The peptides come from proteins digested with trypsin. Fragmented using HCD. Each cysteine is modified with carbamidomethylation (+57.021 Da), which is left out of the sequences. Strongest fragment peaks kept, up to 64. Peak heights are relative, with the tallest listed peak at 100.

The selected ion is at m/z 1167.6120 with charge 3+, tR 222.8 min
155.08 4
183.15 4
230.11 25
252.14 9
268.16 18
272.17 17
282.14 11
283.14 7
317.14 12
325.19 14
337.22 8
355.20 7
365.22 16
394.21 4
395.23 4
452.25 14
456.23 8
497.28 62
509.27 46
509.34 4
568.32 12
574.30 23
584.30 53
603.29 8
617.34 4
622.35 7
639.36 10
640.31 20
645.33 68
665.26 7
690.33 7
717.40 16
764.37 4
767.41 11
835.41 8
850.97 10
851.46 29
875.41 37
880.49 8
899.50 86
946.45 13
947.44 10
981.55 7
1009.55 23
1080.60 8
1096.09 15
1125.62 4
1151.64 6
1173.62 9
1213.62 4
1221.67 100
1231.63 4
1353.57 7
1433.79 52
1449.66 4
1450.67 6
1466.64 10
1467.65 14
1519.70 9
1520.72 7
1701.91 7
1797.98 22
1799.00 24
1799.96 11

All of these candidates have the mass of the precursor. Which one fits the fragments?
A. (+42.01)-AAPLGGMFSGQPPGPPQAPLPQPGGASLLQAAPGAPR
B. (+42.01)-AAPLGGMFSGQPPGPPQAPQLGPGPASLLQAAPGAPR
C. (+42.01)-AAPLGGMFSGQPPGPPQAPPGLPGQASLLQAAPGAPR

(+42.01)-AAPLGGMFSGQPPGPPQAPPGLPGQASLLQAAPGAPR (C). b and y ions that find a matching peak: 18 for A, 18 for B and 20 for C.

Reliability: 0.99
Interpreted peaks: PG internal 155.08, PPG internal 252.14, PLG internal 268.16, y2 272.17, b3 282.14, GQP internal 283.14, PLGG internal 325.19, PPGL internal 365.22, PPQA internal 394.21, b4 395.23, b5 452.25, PLGGM internal 456.23, y5 497.28, b6 509.27, y6 568.32, PPGPPQ internal 574.30, PLGGMF internal 603.29, y7 639.36, b7 640.31, y15++ 717.40, y8 767.41, y18++ 850.97, y9 880.49, y19++ 899.50, y11 1080.60, y23++ 1096.09, y12 1151.64, y26++ 1221.67, y15 1433.79, y19 1797.98